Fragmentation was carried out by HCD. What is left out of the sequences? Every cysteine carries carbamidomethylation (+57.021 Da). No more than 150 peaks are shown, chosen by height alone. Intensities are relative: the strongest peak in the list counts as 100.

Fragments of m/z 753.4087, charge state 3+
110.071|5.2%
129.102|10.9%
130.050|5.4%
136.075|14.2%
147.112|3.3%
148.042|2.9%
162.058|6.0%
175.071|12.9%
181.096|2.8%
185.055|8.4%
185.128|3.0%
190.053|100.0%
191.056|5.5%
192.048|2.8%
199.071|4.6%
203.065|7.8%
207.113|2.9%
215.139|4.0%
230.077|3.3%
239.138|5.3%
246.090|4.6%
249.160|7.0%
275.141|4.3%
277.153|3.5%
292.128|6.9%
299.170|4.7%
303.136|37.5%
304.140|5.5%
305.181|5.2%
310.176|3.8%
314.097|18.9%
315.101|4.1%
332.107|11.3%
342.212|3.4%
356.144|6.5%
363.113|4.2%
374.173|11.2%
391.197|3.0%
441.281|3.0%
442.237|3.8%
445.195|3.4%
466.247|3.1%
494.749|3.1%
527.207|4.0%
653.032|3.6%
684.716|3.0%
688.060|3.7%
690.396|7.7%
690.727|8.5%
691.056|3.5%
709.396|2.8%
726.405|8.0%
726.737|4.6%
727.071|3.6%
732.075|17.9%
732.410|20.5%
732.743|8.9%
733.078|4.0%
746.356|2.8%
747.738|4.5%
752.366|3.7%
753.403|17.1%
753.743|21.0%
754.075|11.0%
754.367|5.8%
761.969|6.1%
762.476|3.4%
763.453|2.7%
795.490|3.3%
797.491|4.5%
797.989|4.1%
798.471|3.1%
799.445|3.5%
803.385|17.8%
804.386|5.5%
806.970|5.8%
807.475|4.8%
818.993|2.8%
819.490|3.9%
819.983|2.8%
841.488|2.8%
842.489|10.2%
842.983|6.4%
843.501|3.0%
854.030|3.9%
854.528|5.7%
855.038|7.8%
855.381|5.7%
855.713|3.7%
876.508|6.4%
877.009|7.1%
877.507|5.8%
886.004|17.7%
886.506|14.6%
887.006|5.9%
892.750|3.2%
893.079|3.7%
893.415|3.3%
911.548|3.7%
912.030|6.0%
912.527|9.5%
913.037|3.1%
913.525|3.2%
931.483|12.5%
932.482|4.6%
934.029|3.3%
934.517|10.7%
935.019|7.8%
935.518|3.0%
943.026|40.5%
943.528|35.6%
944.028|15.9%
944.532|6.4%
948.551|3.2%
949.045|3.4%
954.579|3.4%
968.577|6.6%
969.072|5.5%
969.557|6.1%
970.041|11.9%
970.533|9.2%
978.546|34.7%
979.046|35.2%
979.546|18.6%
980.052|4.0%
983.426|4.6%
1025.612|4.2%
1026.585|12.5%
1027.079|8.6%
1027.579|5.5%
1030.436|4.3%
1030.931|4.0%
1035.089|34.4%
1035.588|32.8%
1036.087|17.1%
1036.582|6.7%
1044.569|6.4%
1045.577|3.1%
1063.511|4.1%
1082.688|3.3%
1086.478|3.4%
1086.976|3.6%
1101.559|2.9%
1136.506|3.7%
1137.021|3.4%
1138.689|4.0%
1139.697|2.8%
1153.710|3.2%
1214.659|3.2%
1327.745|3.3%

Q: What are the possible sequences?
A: (ac)-M(ox)LANSASVRILIKGGKVVNDD
Match probability: 0.99
Close rivals: -

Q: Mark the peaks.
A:
162.058  a1
185.128  LA internal
190.053  b1
191.056  b1 13C
230.077  ND internal
239.138  b2-CH4SO
275.141  a2
299.170  LAN internal
303.136  b2
304.140  b2 13C
310.176  b3-CH4SO
342.212  GGKV internal
363.113  y3
374.173  b3
441.281  KVVN internal
466.247  y9^2
494.749  b9^2
690.396  y20^3
690.727  y20^3 13C
691.056  y20^3 13C2
732.075  precursor-CH4SO^3
732.410  precursor-CH4SO^3 13C
732.743  precursor-CH4SO^3 13C2
733.078  precursor-CH4SO^3 13C3
746.356  y7
747.738  precursor-NH3^3
763.453  y14^2
803.385  y8
804.386  y8 13C
806.970  y15^2
807.475  y15^2 13C
842.489  y16^2
842.983  y16^2 13C
886.004  y17^2
886.506  y17^2 13C
887.006  y17^2 13C2
931.483  y9
932.482  y9 13C
934.029  y18-H2O^2
934.517  y18-NH3^2
935.019  y18-NH3^2 13C
935.518  y18-NH3^2 13C2
943.026  y18^2
943.528  y18^2 13C
944.028  y18^2 13C2
944.532  y18^2 13C3
948.551  b18^2
949.045  b18^2 13C
970.041  y19-NH3^2
978.546  y19^2
979.046  y19^2 13C
979.546  y19^2 13C2
980.052  y19^2 13C3
1026.585  y20-NH3^2
1027.079  y20-NH3^2 13C
1027.579  y20-NH3^2 13C2
1035.089  y20^2
1035.588  y20^2 13C
1036.087  y20^2 13C2
1036.582  y20^2 13C3
1044.569  y10
1045.577  y10 13C
1101.559  b10
1214.659  b11
1327.745  b12